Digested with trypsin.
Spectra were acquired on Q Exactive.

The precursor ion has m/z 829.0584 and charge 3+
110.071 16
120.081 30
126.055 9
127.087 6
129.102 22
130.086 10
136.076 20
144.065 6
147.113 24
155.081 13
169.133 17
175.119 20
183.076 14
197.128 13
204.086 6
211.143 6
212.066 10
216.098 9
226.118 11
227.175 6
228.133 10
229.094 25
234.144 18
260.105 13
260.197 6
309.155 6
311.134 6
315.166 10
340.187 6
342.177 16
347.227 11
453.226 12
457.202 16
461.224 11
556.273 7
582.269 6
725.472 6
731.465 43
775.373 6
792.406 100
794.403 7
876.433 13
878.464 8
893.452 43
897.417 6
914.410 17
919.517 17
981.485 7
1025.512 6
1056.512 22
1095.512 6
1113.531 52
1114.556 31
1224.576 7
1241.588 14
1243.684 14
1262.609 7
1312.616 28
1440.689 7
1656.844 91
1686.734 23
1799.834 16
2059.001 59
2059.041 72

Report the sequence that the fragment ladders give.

The precursor ion at m/z 829.0584 carries charge 3+, so its neutral mass is 2484.153 Da.

In the y series, reading runs from the C-terminus and begins at water plus a proton (19.018):
y1 175.119: +156.101 = R
y3 453.226: +278.107 = a mass that would fit D + Y, or F + M
y4 582.269: +129.043 = E
y6 792.406: +210.137 = a mass that would fit L/I + P
y7 893.452: +101.046 = T
y8 1056.512: +163.060 = Y
y9 1113.531: +57.019 = G
y10 1241.588: +128.057 = Q
y11 1312.616: +71.028 = A
y12 1440.689: +128.073 = Q
The last y ion falls 1044.47 short of MH+, which corresponds to residues left unassigned

Beginning at a proton (1.007), read the b ions from the N-terminus:
b2 229.094: +228.087 = a mass that would fit M + P, or N + N
b3 342.177: +113.083 = L/I
b4 457.202: +115.025 = D
b5 556.273: +99.071 = V
b(n) 914.410: +358.137 = residues left unassigned

Joining the ladders at b 914.410 and y 1440.689: 131.07 = M

These singly charged ions give only part of the sequence: <gap 228.087>LDV<gap 358.137>MQAQGYT<gap 210.137>E<gap 278.107>R. Leu and Ile weigh the same, so both are written L.

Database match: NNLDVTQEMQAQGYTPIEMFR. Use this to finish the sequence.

The gap of 228.087 is NN, calculated 228.086.
The gap of 358.137 is TQE, calculated 358.149.
The gap of 210.137 is PI, calculated 210.137.
The gap of 278.107 is MF, calculated 278.109.
The whole peptide comes to 2484.141 Da, against 2484.153 measured.

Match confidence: 99%
Fragment matches: 120.081 [immonium F], 136.076 [immonium Y], 175.119 [y1], 211.143 [internal-PI], 212.066 [b2-NH3], 228.133 [internal-NL], 229.094 [b2], 260.105 [internal-MQ], 340.187 [internal-PIE], 342.177 [b3], 453.226 [y3], 457.202 [b4], 556.273 [b5], 582.269 [y4], 775.373 [y6-NH3], 792.406 [y6], 876.433 [y7-NH3], 893.452 [y7], 914.410 [b8], 1056.512 [y8], 1095.512 [y9-H2O], 1113.531 [y9], 1224.576 [y10-NH3], 1241.588 [y10], 1312.616 [y11], 1440.689 [y12]